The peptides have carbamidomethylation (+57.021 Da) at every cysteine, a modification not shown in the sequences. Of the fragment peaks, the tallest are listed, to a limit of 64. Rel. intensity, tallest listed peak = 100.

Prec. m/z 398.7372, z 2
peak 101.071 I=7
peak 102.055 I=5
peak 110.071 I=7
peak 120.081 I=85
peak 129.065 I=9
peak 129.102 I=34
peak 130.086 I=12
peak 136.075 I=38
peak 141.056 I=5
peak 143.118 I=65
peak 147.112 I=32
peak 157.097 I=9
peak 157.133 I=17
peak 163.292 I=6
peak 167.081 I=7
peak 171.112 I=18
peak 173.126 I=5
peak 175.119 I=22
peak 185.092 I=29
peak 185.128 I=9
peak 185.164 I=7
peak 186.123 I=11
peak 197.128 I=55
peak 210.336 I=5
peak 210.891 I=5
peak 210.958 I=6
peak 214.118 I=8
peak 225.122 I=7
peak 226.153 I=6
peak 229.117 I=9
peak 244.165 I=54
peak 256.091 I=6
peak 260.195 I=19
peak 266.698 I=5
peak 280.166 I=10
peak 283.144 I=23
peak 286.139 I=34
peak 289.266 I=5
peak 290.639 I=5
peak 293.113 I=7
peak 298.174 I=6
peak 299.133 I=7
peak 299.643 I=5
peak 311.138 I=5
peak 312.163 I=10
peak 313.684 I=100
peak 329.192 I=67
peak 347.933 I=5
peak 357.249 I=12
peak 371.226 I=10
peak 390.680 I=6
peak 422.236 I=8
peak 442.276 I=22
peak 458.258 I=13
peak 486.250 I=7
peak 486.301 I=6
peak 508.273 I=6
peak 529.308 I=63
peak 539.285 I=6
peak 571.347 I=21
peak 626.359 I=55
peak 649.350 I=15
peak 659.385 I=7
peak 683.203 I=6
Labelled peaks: 175.119 is y1 +R | 329.192 is y3 +PG | 442.276 is y4 +I | 529.308 is y5 +S | 626.359 is y6 +P | 313.684 is y6^2+ | 171.112 is b2 +GL | 312.163 is y3-NH3 | 143.118 is a2 | 280.166 is internal LPS-H2O | 298.174 is internal LPS
Possible identities:
#1 GLPSIPGR - 98%
Backbone bonds with an ion: 5 of 7
Measured neutral mass: 795.460 Da
Residues the ladder does not order: G1-L2, P6-G7

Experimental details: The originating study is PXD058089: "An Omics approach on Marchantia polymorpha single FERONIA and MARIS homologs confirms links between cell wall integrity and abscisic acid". The sample comes from Marchantia polymorpha. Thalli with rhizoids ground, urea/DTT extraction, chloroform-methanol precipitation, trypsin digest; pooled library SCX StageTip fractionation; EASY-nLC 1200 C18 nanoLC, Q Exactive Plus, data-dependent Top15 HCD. Conditions of this sample: run type: fraction series; material: thallus with rhizoids; pooled conditions: Tak-1, Tak-2, Mpfer-1, Mpmri-1; extract: strong cation exchange fractionation; fraction: SCX fraction 5. The proteins underwent trypsin digestion. Acquired on Q Exactive Plus with HCD.